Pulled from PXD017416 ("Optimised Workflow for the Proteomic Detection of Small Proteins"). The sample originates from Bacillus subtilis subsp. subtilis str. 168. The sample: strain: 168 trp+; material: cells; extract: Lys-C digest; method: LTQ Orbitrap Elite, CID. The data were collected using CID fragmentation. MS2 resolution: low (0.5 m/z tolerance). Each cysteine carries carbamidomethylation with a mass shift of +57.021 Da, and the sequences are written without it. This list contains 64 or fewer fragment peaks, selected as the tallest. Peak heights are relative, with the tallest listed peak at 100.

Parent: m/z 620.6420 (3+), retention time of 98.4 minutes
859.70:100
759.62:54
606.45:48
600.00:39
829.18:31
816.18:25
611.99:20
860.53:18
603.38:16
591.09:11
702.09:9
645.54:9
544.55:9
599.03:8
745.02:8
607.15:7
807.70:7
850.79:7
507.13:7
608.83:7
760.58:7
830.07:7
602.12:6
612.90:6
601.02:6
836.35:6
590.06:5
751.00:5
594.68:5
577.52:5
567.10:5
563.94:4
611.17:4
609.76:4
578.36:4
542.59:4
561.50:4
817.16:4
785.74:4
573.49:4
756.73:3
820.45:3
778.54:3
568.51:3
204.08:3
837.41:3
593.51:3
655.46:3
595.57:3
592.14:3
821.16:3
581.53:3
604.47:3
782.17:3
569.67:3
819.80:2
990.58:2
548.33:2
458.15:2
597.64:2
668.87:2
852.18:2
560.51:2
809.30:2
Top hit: [+43.0058]-VSIDISDHFNKLEDGK 0.85; alternatively none of these 0.15
Monoisotopic mass: 1858.9061 Da | Share of listed intensity explained: 40% | Protein: 2-oxoglutarate dehydrogenase E1 component (odhA, P23129) | Organism: Bacillus subtilis | Order not shown by the fragments: S6-D14, G15-K16
Identified fragments: y2 at 204.08 | y11(2+) at 645.54 | y12(2+) at 702.09 | y13(2+) at 759.62 | y14(2+) at 816.18 | y15(2+) at 859.70 | b4 at 458.15 | b14(2+) at 829.18 | y9(2+) or y14(3+) at 544.55